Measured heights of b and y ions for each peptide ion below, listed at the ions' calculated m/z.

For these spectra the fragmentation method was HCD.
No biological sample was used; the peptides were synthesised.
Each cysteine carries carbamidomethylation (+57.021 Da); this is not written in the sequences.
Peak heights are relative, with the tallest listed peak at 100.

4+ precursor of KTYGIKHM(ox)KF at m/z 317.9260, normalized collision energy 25
166.086:10 <y1>
230.150:11 <b2>
273.823:3 <y6+++>
276.829:2 <b7+++>
282.163:4 <b5++>
289.641:4 <y4++>
292.830:6 <y7+++>
294.181:13 <y2>
347.185:5 <y8+++>
353.689:42 <y5++>
380.867:10 <y9+++>
410.231:18 <y6++>
438.742:100 <y7++>
441.217:10 <y3>
450.235:9 <b4>
520.273:21 <y8++>
578.276:18 <y4>
706.370:9 <y5>

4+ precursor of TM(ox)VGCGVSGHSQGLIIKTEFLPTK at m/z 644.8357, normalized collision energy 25
147.113:11 <y1>
248.160:2 <y2>
249.090:67 <b2>
345.213:14 <y3>
348.159:19 <b3>
405.180:3 <b4>
418.232:2 <y7++>
458.297:2 <y4>
482.279:5 <y8++>
501.710:3 <b10++>
538.821:3 <y9++>
571.330:2 <y15+++>
590.337:2 <y16+++>
605.366:3 <y5>
619.347:11 <y17+++>
671.377:10 <y19+++>
694.308:6 <b14++>
724.721:10 <y20+++>
734.408:3 <y6>
743.728:71 <y21+++>
750.850:7 <b15++>
776.751:100 <y22+++>
787.961:4 <y14++>
807.392:4 <b16++>
825.763:6 <y23+++>
835.456:13 <y7>
856.491:4 <y15++>
928.517:9 <y17++>
963.551:4 <y8>
1006.562:4 <y19++>

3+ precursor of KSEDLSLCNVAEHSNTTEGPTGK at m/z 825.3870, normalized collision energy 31
147.113:28 <y1>
204.134:56 <y2>
216.134:9 <b2>
402.235:37 <y4>
459.256:86 <y5>
460.204:28 <b4>
524.242:9 <b9++>
564.768:59 <y11++>
573.288:29 <b5>
588.299:14 <y6>
660.320:11 <b6>
664.807:11 <y13++>
689.346:31 <y7>
714.342:9 <y14++>
742.346:15 <b13++>
771.363:20 <y15++>
773.404:34 <b7>
785.862:11 <b14++>
790.394:12 <y8>
851.378:30 <y16++>
904.437:38 <y9>
907.921:43 <y17++>
943.931:9 <b17++>
951.437:71 <y18++>
991.469:100 <y10>
1007.979:44 <y19++>
1008.452:49 <b18++>
1036.963:11 <b19++>
1047.478:34 <b9>
1065.492:25 <y20++>
1128.528:68 <y11>
1130.013:15 <y21++>
1164.524:14 <b22++>
1173.529:92 <y22++>
1257.571:40 <y12>
1328.608:60 <y13>

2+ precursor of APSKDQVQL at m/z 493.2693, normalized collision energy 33
132.102:47 <y1>
169.097:43 <b2>
256.129:9 <b3>
260.160:40 <y2>
359.229:4 <y3>
363.693:25 <b7++>
427.722:9 <b8++>
457.751:49 <y8++>
487.287:2 <y4>
499.251:18 <b5>
602.314:1 <y5>
627.310:90 <b6>
726.378:100 <b7>
730.409:8 <y6>
817.441:42 <y7>
854.437:14 <b8>
914.494:11 <y8>

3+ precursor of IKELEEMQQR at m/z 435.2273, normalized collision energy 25
175.119:37 <y1>
216.122:4 <y3++>
242.186:5 <b2>
281.642:12 <y4++>
303.178:37 <y2>
307.181:7 <b5++>
371.229:7 <b3>
371.703:8 <b6++>
431.236:100 <y3>
484.313:6 <b4>
562.277:49 <y4>
595.795:39 <y9++>
613.356:10 <b5>
691.319:29 <y5>
742.398:33 <b6>
820.362:3 <y6>
873.439:5 <b7>
1062.488:2 <y8>

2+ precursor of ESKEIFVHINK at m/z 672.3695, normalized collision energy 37
147.113:36 <y1>
217.082:3 <b2>
261.156:100 <y2>
345.177:17 <b3>
374.240:40 <y3>
417.224:1 <b7++>
474.219:30 <b4>
485.753:5 <b8++>
511.299:76 <y4>
542.295:4 <b9++>
564.332:8 <y9++>
587.304:9 <b5>
607.848:4 <y10++>
610.367:39 <y5>
734.372:5 <b6>
757.436:41 <y6>
833.440:12 <b7>
870.520:32 <y7>
970.499:8 <b8>
999.562:26 <y8>
1083.583:3 <b9>
1127.657:3 <y9>

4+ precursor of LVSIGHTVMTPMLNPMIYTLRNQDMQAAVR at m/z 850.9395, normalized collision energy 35
175.119:45 <y1>
213.160:24 <b2>
300.192:4 <b3>
416.262:7 <y4>
568.810:8 <b11++>
607.356:11 <b6>
636.326:6 <y16+++>
675.361:51 <y6>
701.865:14 <y12++>
708.404:14 <b7>
783.396:32 <y13++>
807.472:17 <b8>
839.938:48 <y14++>
905.459:25 <y15++>
918.446:5 <y8>
938.513:14 <b9>
953.985:100 <y16++>
1011.006:33 <y17++>
1032.489:11 <y9>
1039.560:19 <b10>
1067.548:13 <y18++>
1181.595:12 <y20++>
1267.654:10 <b12>
1297.639:7 <y22++>

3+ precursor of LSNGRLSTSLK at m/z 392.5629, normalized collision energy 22
147.113:3 <y1>
201.123:5 <b2>
260.197:1 <y2>
315.166:1 <b3>
347.229:1 <y3>
364.706:1 <b7++>
431.261:3 <y8++>
448.277:2 <y4>
458.746:1 <b9++>
488.283:38 <y9++>
515.288:1 <b10++>
528.289:1 <b5>
531.799:100 <y10++>
535.309:1 <y5>
648.393:1 <y6>
829.453:1 <b8>
916.485:2 <b9>

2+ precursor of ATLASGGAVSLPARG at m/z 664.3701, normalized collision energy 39
173.092:32 <b2>
232.140:5 <y2>
286.176:19 <b3>
303.178:2 <y3>
357.213:7 <b4>
400.230:68 <y4>
444.245:1 <b5>
513.314:21 <y5>
558.288:2 <b7>
600.346:67 <y6>
629.325:1 <b8>
699.415:37 <y7>
770.452:16 <y8>
827.473:31 <y9>
884.495:64 <y10>
971.527:100 <y11>
1025.563:3 <b12>
1042.564:53 <y12>
1155.648:9 <y13>

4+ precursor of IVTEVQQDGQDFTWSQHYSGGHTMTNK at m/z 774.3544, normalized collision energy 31
147.113:35 <y1>
213.160:100 <b2>
247.126:34 <y4++>
314.207:28 <b3>
362.203:27 <y3>
443.250:63 <b4>
493.244:24 <y4>
542.318:34 <b5>
545.244:12 <y14+++>
594.292:29 <y5>
616.777:33 <y11++>
724.323:73 <y13++>
731.350:13 <y6>
817.362:77 <y14++>
845.393:31 <y8>
867.886:87 <y15++>
932.425:37 <y9>
941.420:58 <y16++>
998.934:68 <y17++>
1091.474:47 <y19++>
1095.489:32 <y10>
1148.987:36 <y20++>